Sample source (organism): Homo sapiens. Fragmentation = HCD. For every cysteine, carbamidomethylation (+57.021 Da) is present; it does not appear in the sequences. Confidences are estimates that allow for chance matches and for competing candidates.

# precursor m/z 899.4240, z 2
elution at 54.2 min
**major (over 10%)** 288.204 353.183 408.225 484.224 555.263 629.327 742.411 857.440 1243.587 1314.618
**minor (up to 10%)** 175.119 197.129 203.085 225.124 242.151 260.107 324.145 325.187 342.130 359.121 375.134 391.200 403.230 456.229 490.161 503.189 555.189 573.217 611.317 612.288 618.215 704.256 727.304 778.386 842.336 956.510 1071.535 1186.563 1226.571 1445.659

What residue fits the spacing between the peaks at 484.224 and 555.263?
Subtraction gives 71.039, which matches the residue mass of alanine (A) (71.037).

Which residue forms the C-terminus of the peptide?
Arginine (R).

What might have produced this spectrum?
[-17.0265]-QIQMAGDDVDLPEDLR
ID confidence: confident, 99%

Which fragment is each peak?
175.119 [y1], 197.129 [a2], 203.085 [MA internal], 225.124 [b2], 242.151 [IQ internal], 260.107 [QM internal], 288.204 [y2], 325.187 [a3], 342.130 [PED internal], 353.183 [b3], 359.121 [AGDD internal], 375.134 [MAGD internal], 403.230 [y3], 456.229 [a4], 484.224 [b4], 555.263 [b5], 611.317 [y5-H2O], 612.288 [b6], 629.327 [y5], 727.304 [b7], 742.411 [y6], 842.336 [b8], 857.440 [y7], 956.510 [y8], 1071.535 [y9], 1186.563 [y10], 1243.587 [y11], 1314.618 [y12], 1445.659 [y13]

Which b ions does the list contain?
b2, b3, b4, b5, b6, b7 and b8.

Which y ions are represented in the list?
y1, y2, y3, y5, y6, y7, y8, y9, y10, y11, y12 and y13.